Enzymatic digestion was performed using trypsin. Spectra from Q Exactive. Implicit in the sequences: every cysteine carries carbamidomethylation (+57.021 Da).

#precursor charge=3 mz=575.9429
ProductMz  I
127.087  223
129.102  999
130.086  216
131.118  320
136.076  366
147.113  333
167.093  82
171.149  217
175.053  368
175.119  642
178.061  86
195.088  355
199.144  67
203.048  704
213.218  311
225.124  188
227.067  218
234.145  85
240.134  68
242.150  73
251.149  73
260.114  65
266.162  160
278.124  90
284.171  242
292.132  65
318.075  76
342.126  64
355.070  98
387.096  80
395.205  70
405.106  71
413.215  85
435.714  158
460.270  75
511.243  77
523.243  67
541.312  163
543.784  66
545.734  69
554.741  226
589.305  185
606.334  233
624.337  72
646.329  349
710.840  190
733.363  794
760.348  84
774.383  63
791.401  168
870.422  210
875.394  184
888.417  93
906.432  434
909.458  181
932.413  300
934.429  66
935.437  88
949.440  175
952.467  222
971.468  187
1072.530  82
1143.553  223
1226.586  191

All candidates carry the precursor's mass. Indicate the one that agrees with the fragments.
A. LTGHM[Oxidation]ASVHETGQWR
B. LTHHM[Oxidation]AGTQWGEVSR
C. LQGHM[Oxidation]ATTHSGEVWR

C, namely LQGHM[Oxidation]ATTHSGEVWR.

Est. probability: 0.99
Annotation: 175.119 (y1), 225.124 (b2-NH3), 242.150 (b2), 292.132 (b5^2+), 342.126 (int(GHM[Oxidation])), 435.714 (y7^2+), 460.270 (y3), 589.305 (y4), 646.329 (y5), 733.363 (y6), 870.422 (y7), 971.468 (y8), 1143.553 (y10), 1226.586 (y11-CH4SO)